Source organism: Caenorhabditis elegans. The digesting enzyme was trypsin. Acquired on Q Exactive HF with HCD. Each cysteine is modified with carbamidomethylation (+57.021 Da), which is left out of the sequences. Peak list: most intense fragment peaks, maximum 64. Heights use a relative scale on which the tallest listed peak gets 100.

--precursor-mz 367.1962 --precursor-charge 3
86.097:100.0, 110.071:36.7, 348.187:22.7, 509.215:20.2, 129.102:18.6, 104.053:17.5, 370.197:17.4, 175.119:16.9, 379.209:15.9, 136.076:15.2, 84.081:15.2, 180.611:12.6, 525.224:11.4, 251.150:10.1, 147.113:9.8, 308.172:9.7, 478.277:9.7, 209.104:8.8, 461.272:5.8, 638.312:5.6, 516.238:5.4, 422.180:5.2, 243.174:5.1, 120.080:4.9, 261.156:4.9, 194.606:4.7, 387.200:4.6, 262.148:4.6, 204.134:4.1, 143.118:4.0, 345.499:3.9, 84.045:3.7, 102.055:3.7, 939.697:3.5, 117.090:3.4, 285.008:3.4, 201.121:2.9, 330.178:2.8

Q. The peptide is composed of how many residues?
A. A total of 10 residues.

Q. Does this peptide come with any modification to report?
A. None.

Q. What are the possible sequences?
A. AHVAVLSCSR, very likely

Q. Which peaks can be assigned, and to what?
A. 175.119 (y1 +R), 262.148 (y2 +S), 422.180 (y3 +C), 509.215 (y4 +S), 209.104 (b2 +AH), 308.172 (b3 +V), 379.209 (b4 +A), 478.277 (b5 +V), 201.121 (int LS), 86.097 (imm(L/I)), 110.071 (imm(H))
Probably co-isolated: MGHAGAIISGGK, 3+, precursor 366.86. Ions: 147.113 (y1), 204.134 (y2), 261.156 (y3), 348.187 (y4), 461.272 (y5), 525.224 (b6), 638.312 (b7)